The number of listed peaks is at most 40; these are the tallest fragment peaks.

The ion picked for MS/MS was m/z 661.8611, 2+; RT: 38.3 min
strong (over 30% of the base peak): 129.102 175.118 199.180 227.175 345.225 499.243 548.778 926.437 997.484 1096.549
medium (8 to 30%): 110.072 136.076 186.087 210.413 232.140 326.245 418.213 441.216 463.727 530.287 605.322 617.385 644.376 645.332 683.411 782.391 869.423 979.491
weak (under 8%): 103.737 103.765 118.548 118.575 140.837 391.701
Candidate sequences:
1) IIVAGSHANDLGR	firm
Chemical formula: C56H95N19O18
Precursor error: -2.0 ppm
Bond coverage: 10 of 12
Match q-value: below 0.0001
Observed mass: 1321.708 Da
Peak labels: 227.175 -> b2 | 548.778 -> y11^2 | 199.180 -> a2 | 1096.549 -> y11 | 926.437 -> y9 | 997.484 -> y10 | 499.243 -> y10^2 | 345.225 -> y3 | 175.118 -> y1 | 463.727 -> y9^2 | 869.423 -> y8 | 645.332 -> y6 | 326.245 -> b3 | 782.391 -> y7 | 605.322 -> y12^2 | 110.072 -> immonium H | 232.140 -> y2 | 186.087 -> internal-AN | 391.701 -> y7^2

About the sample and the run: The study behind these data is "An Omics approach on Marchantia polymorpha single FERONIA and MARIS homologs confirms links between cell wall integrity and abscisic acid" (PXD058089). Sample origin: Marchantia polymorpha. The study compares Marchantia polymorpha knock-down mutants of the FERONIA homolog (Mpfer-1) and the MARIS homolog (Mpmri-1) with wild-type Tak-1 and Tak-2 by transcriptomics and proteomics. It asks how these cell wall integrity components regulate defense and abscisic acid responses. Sample conditions: run type: fraction series; material: thallus with rhizoids; pooled conditions: Tak-1, Tak-2, Mpfer-1, Mpmri-1; extract: strong cation exchange fractionation; fraction: SCX fraction 8. The peptides result from digestion with trypsin. Spectra from Q Exactive Plus, fragmentation method HCD.